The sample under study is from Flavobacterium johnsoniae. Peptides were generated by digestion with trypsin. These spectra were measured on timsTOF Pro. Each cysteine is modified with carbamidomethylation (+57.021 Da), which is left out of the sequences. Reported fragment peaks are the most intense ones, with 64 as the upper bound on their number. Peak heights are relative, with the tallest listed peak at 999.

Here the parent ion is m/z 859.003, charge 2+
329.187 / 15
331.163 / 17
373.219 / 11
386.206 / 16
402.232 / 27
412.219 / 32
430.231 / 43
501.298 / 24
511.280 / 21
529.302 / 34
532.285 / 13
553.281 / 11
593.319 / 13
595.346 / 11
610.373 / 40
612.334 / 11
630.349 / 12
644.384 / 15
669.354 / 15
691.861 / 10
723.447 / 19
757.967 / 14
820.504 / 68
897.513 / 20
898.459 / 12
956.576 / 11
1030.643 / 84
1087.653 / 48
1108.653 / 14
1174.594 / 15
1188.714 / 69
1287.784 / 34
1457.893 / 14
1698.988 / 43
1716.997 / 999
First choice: TTGAVVTGPIPLPTHKK
Chance of being right: 0.99
Mods: none | Chemical formula: C78H133N21O22 | Explained intensity: 33% | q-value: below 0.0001 | Stretches of unproven order: P9-I10, P13-K17
Fragment matches: 610.373 [y5] | 723.447 [y6] | 820.504 [y7] | 1030.643 [y9] | 1087.653 [y10] | 1188.714 [y11] | 1287.784 [y12] | 644.384 [y12++] | 1457.893 [y14] | 757.967 [y15++] | 331.163 [b4] | 430.231 [b5] | 529.302 [b6] | 630.349 [b7] | 897.513 [b10] | 412.219 [b5-H2O] | 511.280 [b6-H2O] | 612.334 [b7-H2O] | 669.354 [b8-H2O]